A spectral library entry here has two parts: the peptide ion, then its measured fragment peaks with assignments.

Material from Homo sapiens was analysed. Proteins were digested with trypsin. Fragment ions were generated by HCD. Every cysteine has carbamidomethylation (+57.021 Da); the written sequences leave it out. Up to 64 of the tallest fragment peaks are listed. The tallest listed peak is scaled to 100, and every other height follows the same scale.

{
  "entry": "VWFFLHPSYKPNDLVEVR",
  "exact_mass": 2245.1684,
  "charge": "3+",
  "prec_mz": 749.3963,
  "msms": {"159.092": [47, "imm W"],"175.119": [8, "y1"],"187.086": 9,"191.081": 4,"235.119": 4,"242.150": 25,"257.124": 5,"258.160": [21, "a2"],"272.175": 13,"274.188": [16, "y2"],"286.155": [36, "b2"],"300.171": 18,"314.145": 10,"383.208": 4,"398.219": [4, "int(FLH)"],"400.234": 16,"414.268": 14,"428.230": 40,"433.221": [12, "b3"],"470.274": 17,"471.260": [14, "y8^2"],"495.225": 14,"496.291": 8,"513.318": 15,"541.315": 28,"542.249": 4,"559.255": 11,"605.660": 4,"631.266": 9,"654.345": [4, "y16^3"],"654.680": 15,"658.283": 10,"662.374": 16,"707.371": 5,"708.878": [46, "y12^2"],"716.377": [4, "y17^3"],"716.706": 13,"740.870": 4,"768.396": [16, "y13-H2O^2"],"775.462": 27,"776.453": 10,"777.409": [25, "y13^2"],"787.323": 9,"826.471": 4,"830.431": [14, "b6"],"833.949": [13, "y14^2"],"844.347": 100,"874.522": 9,"907.487": [18, "y15^2"],"941.512": [27, "y8"],"942.504": 10,"957.433": 86,"981.018": [50, "y16^2"],"985.444": 5,"989.437": 4,"990.445": 12,"996.513": [4, "b8-H2O"],"1070.520": 56,"1074.050": [4, "y17^2"],"1074.545": [8, "y17^2 iso1"],"1117.493": 14,"1217.572": 4,"1256.590": 11,"1416.758": [16, "y12"]}
}
Probability correct: 0.99

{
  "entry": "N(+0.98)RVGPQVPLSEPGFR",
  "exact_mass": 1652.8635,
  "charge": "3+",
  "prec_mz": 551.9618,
  "msms": {"101.071": [13, "imm Q"],"102.055": [9, "imm E"],"104.053": 6,"110.072": 15,"115.087": 6,"120.081": [22, "imm F"],"129.103": 13,"130.065": 13,"130.086": 8,"136.076": 24,"143.118": 12,"147.113": 13,"157.134": 5,"159.077": 14,"159.092": 6,"171.113": 6,"175.119": [15, "y1"],"183.149": [35, "int(PL-CO)"],"201.123": [17, "int(LS)"],"211.144": [18, "int(PL)"],"219.149": 7,"226.119": [12, "int(PQ)"],"229.119": 16,"246.156": 10,"255.109": [7, "b2-NH3"],"271.656": 9,"272.135": [15, "b2"],"283.140": [9, "int(GPQ)"],"298.176": [5, "int(PLS)"],"300.155": 9,"324.146": 9,"327.171": [6, "b6^2"],"344.146": 5,"354.177": [5, "b3-NH3"],"371.204": [14, "b3"],"382.209": [13, "int(VGPQ)"],"428.226": [17, "b4"],"451.740": [33, "y8^2"],"459.235": [9, "y4-NH3"],"476.262": [47, "y4"],"528.327": 6,"542.303": 11,"568.269": 6,"570.784": 5,"605.303": [7, "y5"],"610.332": 6,"619.285": 12,"636.310": [13, "b6-NH3"],"643.355": 6,"653.337": [18, "b6"],"690.340": 5,"692.336": [61, "y6"],"699.305": 7,"703.362": 7,"709.405": 6,"718.353": 5,"735.376": [10, "b7-NH3"],"752.410": [5, "b7"],"758.378": 13,"798.380": 7,"805.421": [25, "y7"],"857.446": 5,"873.461": 8,"902.474": [100, "y8"]}
}
Probability correct: 0.99

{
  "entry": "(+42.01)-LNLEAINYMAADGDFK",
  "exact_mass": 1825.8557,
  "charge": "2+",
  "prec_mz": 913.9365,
  "msms": {"120.081": [11, "imm F"],"125.368": 5,"128.107": [40, "a1"],"129.102": [8, "y1-H2O"],"130.086": [6, "y1-NH3"],"136.076": [7, "imm Y"],"171.518": 6,"183.113": 9,"183.368": 6,"184.446": 5,"228.136": [7, "int(NL)"],"231.036": 5,"231.194": 5,"235.166": 5,"242.148": [6, "a2"],"245.199": 5,"252.134": [24, "b2-H2O"],"270.145": [96, "b2"],"290.157": 5,"294.183": [16, "y2"],"314.170": [12, "int(LEA)"],"335.836": 5,"338.208": 11,"348.191": 7,"355.235": [8, "a3"],"365.214": [7, "b3-H2O"],"383.230": [40, "b3"],"466.229": [21, "y4"],"481.816": 26,"494.268": [12, "b4-H2O"],"495.245": [23, "b4-NH3"],"504.929": 5,"505.618": 6,"512.271": [31, "b4"],"548.260": 6,"566.282": [13, "b5-NH3"],"581.254": [24, "y5"],"583.307": [35, "b5"],"652.291": [26, "y6"],"696.392": [8, "b6"],"710.777": 6,"723.324": [33, "y7"],"798.587": 6,"854.370": [40, "y8"],"973.500": [10, "b8"],"1017.430": [32, "y9"],"1131.474": [100, "y10"],"1154.185": 6,"1213.734": 7,"1244.559": [61, "y11"],"1315.599": [64, "y12"],"1377.147": 6,"1426.643": [9, "y13-H2O"],"1444.634": [55, "y13"],"1557.732": [20, "y14"]}
}
Probability correct: 0.99